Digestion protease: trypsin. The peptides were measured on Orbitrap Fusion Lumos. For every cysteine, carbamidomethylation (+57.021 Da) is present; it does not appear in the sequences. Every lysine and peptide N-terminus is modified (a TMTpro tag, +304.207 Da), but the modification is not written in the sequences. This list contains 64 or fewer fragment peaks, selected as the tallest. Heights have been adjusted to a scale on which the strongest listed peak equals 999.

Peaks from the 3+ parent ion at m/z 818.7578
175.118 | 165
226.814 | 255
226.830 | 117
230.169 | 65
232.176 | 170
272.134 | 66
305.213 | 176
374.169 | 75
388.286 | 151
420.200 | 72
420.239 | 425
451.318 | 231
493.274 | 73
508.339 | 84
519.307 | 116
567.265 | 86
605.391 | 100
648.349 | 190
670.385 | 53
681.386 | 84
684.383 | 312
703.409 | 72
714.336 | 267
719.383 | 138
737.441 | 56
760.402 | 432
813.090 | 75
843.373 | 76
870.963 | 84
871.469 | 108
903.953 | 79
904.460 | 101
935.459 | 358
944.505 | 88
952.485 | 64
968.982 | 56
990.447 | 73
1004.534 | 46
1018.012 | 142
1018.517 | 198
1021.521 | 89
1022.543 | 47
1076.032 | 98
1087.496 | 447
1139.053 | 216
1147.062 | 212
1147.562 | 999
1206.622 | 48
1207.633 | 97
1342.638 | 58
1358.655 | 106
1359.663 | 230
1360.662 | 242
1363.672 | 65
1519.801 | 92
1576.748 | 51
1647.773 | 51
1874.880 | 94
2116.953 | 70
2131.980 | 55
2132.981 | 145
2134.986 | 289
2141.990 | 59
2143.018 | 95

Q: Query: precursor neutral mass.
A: 2453.252 Da; that is (m/z − 1.00728) times 3.

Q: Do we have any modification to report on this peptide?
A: No, nothing to report.

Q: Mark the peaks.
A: 175.118 [y1], 420.200 [y3], 567.265 [y4], 714.336 [y5], 843.373 [y6], 990.447 [y7], 1087.496 [y8], 1519.801 [y9], 760.402 [y9++], 903.953 [y12++], 1018.012 [y14++], 420.239 [b1], 519.307 [b2], 648.349 [b3], 719.383 [b4], 935.459 [b6], 684.383 [b7++], 870.963 [b10++], 944.505 [b11++], 272.134 [y2-NH3], 374.169 [internal PFE], 305.213 [cleaved tag], 871.469 [b10++ M+1], 904.460 [y12++ M+1], 1018.517 [y14++ M+1]

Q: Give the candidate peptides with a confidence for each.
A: DVEATDKPFEFFMNR
Certainty: almost certain

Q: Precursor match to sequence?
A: Referenced to the computed m/z of 818.7588, the error is -1.2 ppm.

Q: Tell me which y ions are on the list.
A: y1, y3, y4, y5, y6, y7, y8, y9, y12 and y14.